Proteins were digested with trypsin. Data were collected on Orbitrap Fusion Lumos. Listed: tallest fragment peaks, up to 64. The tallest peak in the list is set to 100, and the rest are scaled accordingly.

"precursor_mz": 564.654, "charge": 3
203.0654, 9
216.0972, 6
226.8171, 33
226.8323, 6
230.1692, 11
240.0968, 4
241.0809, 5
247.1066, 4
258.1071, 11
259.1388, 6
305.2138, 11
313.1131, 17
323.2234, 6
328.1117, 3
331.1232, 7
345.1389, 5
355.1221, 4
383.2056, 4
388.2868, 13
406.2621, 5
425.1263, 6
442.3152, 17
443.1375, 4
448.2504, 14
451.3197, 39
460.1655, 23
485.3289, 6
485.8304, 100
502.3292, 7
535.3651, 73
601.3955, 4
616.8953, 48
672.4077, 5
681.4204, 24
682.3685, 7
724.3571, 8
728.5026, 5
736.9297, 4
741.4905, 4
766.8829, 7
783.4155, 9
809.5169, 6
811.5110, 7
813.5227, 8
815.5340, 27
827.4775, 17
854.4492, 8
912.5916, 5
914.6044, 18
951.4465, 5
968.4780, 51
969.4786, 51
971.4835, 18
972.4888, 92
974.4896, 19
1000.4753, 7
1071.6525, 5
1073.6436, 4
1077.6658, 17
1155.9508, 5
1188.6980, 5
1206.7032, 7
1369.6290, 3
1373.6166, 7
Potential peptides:
  DSQEYVSK(tmtpro)K(tmtpro)	high, 99%
Mods: a TMTpro tag on K8 and a TMTpro tag on K9; Molecular formula: C62[13C]14H124N14[15N]4O24; Matched intensity: 39%; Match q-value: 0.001; Neutral mass: 1690.940 Da; Residues the ladder does not order: D1-S2
Fragment ions: 485.8304: y3^2 | 535.3651: y4^2 | 616.8953: y5^2 | 451.3197: y1 | 681.4204: y6^2 | 460.1655: b4 | 313.1131: b3-H2O | 442.3152: y2^2 | 305.2138: intact tag | 203.0654: b2 | 331.1232: b3 | 345.1389: int. SQE | 672.4077: y6-H2O^2 | 443.1375: b4-NH3 | 736.9297: y7-NH3^2